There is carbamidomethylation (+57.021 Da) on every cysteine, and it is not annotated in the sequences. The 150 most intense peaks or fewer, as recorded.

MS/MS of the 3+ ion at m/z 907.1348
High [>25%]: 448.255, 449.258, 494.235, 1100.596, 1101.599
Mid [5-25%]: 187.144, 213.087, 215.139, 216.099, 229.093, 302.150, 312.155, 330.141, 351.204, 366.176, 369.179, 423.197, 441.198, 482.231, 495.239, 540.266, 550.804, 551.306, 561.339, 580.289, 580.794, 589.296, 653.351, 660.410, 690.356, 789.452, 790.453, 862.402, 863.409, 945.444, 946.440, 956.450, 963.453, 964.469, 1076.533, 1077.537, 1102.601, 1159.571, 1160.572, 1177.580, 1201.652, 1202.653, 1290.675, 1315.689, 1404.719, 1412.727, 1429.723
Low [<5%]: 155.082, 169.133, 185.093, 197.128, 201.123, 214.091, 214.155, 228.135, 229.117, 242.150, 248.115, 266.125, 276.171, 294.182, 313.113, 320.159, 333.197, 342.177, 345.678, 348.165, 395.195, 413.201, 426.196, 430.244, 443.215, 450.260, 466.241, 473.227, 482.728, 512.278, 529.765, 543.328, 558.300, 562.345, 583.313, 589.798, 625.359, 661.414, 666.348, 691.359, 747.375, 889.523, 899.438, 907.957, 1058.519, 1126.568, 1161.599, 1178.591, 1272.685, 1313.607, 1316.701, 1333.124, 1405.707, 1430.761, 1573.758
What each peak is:
m/z 294.18: y2
m/z 351.20: y3
m/z 448.26: y4
m/z 561.34: y5
m/z 660.41: y6
m/z 789.45: y7
m/z 1100.60: y10
m/z 550.80: y10++
m/z 1201.65: y11
m/z 1315.69: y12
m/z 1429.72: y13
m/z 229.12: b2
m/z 366.18: b3
m/z 423.20: b4
m/z 494.24: b5
m/z 690.36: b7
m/z 345.68: b7++
m/z 747.38: b8
m/z 862.40: b9
m/z 963.45: b10
m/z 482.23: b10++
m/z 1076.53: b11
m/z 1177.58: b12
m/z 589.30: b12++
m/z 1290.68: b13
m/z 1404.72: b14
m/z 276.17: y2-H2O
m/z 430.24: y4-H2O
m/z 1412.73: y13-NH3
m/z 348.17: b3-H2O
m/z 945.44: b10-H2O
m/z 473.23: b10-H2O++
m/z 1058.52: b11-H2O
m/z 529.77: b11-H2O++
m/z 1159.57: b12-H2O
m/z 580.29: b12-H2O++
m/z 201.12: a2
m/z 466.24: a5
m/z 155.08: internal PG
m/z 169.13: internal PV-CO
m/z 185.09: internal PD-CO
m/z 187.14: internal TL-CO
m/z 197.13: internal PV
m/z 213.09: internal PD
m/z 215.14: internal TL
m/z 216.10: internal NT
m/z 228.14: internal LN
m/z 229.09: internal NN
m/z 266.13: internal HGA
m/z 302.15: internal PGF
m/z 312.16: internal PDV
m/z 330.14: internal NNT
m/z 342.18: internal LNN
m/z 369.18: internal PVGD
m/z 413.20: internal TPDV
m/z 441.20: internal PDVE
m/z 443.22: internal DVEV
m/z 540.27: internal PDVEV
m/z 653.35: internal PDVEVL
m/z 214.09: internal PD iso1
m/z 449.26: y4 iso1
m/z 450.26: y4 iso2
m/z 495.24: b5 iso1
m/z 551.31: y10++ iso1
m/z 562.35: y5 iso1
m/z 580.79: b12-H2O++ iso1
m/z 589.80: b12++ iso1
m/z 661.41: y6 iso1
m/z 691.36: b7 iso1
m/z 790.45: y7 iso1
m/z 863.41: b9 iso1
m/z 946.44: b10-H2O iso1
m/z 1077.54: b11 iso1
m/z 1101.60: y10 iso1
m/z 1102.60: y10 iso2
m/z 1160.57: b12-H2O iso1
m/z 1178.59: b12 iso1
m/z 1202.65: y11 iso1
m/z 1316.70: y12 iso1
Top candidate: DIHGAPVGDTLTLNNTPDVEVLPGFK (very high, 99%)
Error: -1.4 ppm
Share of listed intensity explained: 90%
Backbone bonds with an ion: 20 of 25
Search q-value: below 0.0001
Source protein: Elongation factor 4 (lepA, Q9I5G8)
Location: 267-292
Species: Pseudomonas aeruginosa
Measured neutral mass: 2718.383 Da
Residues the ladder does not order: D1-I2, P6-V7, P17-V19, F25-K26

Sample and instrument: Origin (species): Pseudomonas aeruginosa PAO1. Experimental condition: material: cells; medium: M9 minimal medium; time: 16 h (mid-log phase). For digestion, trypsin was used. Instrument used: Q Exactive.